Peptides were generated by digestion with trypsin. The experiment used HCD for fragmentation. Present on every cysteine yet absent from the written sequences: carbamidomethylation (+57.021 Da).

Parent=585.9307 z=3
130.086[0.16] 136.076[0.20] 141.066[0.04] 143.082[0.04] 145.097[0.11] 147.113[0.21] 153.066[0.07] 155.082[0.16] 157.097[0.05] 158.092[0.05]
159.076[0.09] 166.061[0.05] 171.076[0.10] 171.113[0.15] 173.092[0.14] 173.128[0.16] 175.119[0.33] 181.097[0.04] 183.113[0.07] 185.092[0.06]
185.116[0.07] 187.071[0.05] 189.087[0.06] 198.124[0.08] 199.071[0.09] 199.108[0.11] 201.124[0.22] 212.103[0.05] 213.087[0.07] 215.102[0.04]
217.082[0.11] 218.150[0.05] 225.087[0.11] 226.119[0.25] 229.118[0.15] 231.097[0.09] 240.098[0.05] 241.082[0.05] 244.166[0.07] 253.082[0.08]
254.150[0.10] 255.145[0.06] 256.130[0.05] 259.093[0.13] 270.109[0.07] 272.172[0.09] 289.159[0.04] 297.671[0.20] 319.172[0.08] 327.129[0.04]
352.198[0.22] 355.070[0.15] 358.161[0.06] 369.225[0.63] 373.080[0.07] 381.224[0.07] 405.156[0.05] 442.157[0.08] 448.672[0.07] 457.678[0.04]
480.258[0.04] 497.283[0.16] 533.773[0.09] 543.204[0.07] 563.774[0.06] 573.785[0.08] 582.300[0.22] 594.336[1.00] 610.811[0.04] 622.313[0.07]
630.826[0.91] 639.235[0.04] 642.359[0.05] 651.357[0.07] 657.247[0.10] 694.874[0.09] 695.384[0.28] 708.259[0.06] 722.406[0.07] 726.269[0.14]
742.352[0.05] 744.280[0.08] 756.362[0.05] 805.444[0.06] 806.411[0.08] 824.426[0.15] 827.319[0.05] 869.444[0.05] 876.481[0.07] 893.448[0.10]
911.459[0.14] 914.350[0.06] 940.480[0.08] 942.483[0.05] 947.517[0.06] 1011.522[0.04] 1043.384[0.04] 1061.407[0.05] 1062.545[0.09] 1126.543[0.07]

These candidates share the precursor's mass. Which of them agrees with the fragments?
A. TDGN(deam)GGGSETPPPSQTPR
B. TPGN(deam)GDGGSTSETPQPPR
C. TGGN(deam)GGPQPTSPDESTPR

It's B: TPGN(deam)GDGGSTSETPQPPR. Number of matched b and y ions: 3 for A, 16 for B and 3 for C.

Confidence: 99%
Ion assignments:
155.08 → internal PG
158.09 → y1-17
171.08 → internal ST-18
171.11 → a2
175.12 → y1
181.10 → b2-18
185.12 → y3^2+
189.09 → internal ST
198.12 → internal PQ-28
199.07 → internal SE-18
199.11 → b2
213.09 → internal ET-18
217.08 → internal SE
226.12 → internal PQ
231.10 → internal ET
255.15 → y2-17
256.13 → b3
270.11 → internal PGN(deam)
272.17 → y2
289.16 → y5-17^2+
297.67 → y5^2+
327.13 → internal PGN(deam)G
352.20 → y3-17
369.23 → y3
442.16 → internal PGN(deam)GD
480.26 → y4-17
497.28 → y4
543.20 → b6
594.34 → y5
639.24 → b8-18
657.25 → b8
695.38 → y6
726.27 → b9-18
744.28 → b9
806.41 → y7-18
824.43 → y7
827.32 → b10-18
893.45 → y8-18
911.46 → y8
914.35 → b11-18
1043.38 → b12-18
1061.41 → b12